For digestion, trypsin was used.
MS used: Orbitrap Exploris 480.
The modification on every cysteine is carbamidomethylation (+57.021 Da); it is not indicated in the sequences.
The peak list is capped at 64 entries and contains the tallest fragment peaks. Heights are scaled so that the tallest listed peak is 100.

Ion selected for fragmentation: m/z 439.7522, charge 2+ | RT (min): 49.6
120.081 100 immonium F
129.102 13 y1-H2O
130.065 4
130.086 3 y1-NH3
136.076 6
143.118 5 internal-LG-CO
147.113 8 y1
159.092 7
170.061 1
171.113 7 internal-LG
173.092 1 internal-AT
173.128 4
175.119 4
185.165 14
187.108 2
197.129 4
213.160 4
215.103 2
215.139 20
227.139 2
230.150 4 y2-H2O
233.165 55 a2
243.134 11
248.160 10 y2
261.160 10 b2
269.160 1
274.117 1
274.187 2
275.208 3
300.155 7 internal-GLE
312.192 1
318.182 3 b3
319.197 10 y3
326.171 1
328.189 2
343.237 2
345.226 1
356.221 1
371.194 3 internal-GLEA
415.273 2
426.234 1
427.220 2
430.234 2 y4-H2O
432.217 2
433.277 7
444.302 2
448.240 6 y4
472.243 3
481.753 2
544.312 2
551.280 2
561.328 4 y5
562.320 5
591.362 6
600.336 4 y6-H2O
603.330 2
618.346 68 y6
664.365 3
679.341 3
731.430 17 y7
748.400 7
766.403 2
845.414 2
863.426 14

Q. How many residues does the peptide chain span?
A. 8 amino acid residues.

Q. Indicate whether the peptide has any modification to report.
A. Nope.

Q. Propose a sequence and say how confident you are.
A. FLGLEATK
Est. probability: 99%
Could also be: -
Probable co-eluting peptide: IELVDWEGTKK/3 at m/z 439.91, with b2 243.134, y2 275.208, b3 356.221, y4 433.277, y5 562.320, y6 748.400, y7 863.426